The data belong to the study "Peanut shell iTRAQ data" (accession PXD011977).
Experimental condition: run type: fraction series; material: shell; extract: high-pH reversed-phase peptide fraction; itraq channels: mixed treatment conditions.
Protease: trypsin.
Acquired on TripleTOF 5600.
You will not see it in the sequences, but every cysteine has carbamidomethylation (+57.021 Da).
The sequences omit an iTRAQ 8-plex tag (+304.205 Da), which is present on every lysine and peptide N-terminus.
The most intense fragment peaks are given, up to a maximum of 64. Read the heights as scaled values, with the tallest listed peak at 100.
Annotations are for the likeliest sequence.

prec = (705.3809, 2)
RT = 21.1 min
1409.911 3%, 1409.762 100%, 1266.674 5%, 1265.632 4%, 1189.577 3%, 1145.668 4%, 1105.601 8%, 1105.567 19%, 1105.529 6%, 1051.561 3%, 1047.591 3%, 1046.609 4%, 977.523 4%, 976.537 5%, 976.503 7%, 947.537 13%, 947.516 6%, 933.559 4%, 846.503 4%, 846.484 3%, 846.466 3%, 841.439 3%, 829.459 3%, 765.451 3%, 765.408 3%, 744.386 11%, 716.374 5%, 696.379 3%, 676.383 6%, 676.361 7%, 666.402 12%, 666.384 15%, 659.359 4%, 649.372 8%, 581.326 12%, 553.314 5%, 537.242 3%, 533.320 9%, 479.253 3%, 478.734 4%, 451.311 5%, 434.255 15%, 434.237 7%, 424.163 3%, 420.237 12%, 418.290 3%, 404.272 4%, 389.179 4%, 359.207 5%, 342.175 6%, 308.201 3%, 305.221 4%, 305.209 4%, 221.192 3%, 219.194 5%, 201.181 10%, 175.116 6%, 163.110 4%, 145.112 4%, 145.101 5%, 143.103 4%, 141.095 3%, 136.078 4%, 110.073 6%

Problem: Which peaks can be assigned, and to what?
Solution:
136.078,imm. Y
175.116,y_1
342.175,y_3-NH3
359.207,y_3
434.255,b_1
581.326,b_2
649.372,y_6-NH3
666.402,y_6
696.379,parent-H2O^2
744.386,b_3
829.459,y_7
841.439,b_4
976.537,y_8
1051.561,b_6

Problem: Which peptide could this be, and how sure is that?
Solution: EFYPPLPSR
ID confidence: confident, 99%

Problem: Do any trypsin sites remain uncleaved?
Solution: Missed sites: 0.

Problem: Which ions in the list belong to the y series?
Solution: y1, y3, y6, y7 and y8.

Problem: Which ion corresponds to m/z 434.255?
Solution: m/z 434.255 is due to b_1, that is, the first residue (E), charge 1+.

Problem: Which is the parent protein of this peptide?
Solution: DUF642 domain-containing protein (Ahy_B08g091074, A0A444Y1E4), residues 186 to 194; it is shared, with other genes numbering 1.